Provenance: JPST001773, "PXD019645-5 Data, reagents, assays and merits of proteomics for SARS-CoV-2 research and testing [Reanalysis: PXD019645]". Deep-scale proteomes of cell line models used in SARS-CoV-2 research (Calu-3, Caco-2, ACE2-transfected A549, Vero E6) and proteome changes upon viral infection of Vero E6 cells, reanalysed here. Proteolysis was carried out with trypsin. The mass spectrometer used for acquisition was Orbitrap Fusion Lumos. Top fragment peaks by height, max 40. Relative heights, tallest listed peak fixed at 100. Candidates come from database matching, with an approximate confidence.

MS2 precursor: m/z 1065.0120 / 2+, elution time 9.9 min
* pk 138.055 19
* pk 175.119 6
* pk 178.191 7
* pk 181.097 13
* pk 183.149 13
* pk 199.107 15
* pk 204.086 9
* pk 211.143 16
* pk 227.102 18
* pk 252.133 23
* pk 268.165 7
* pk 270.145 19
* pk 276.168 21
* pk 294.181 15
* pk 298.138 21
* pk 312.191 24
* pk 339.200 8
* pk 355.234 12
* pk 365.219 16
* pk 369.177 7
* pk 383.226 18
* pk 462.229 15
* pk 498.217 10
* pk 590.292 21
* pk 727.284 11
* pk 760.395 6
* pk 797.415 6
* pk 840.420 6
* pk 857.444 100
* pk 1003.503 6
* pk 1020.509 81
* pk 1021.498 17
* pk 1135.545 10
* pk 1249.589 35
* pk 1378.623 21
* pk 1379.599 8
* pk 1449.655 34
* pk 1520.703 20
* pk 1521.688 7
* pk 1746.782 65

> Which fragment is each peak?
175.119 -> y1+; 276.168 -> y2+; 462.229 -> y4+; 590.292 -> y5+; 760.395 -> y7+; 857.444 -> y8+; 1020.509 -> y9+; 1135.545 -> y10+; 1249.589 -> y11+; 1378.623 -> y12+; 1449.655 -> y13+; 1520.703 -> y14+; 1746.782 -> y16+; 211.143 -> b2+; 312.191 -> b3+; 383.226 -> b4+; 840.420 -> y8-NH3+; 294.181 -> b3-H2O+; 365.219 -> b4-H2O+; 183.149 -> a2+; 355.234 -> a4+; 181.097 -> int PT-H2O; 199.107 -> int PT; 227.102 -> int PE; 252.133 -> int PTA-H2O; 268.165 -> int PGI; 270.145 -> int PTA; 298.138 -> int APE; 369.177 -> int APEA; 498.217 -> int PEAAE

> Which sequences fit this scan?
LPTAPEAAENDYPGIQGETR
Assignment confidence: 99%
Close rivals: none close

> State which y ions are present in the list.
y1, y2, y4, y5, y7, y8, y9, y10, y11, y12, y13, y14 and y16.

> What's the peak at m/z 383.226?
The m/z 383.226 peak is b4+, meaning the first 4 residues (LPTA), charge 1+.

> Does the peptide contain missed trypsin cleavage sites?
Missed sites: 0.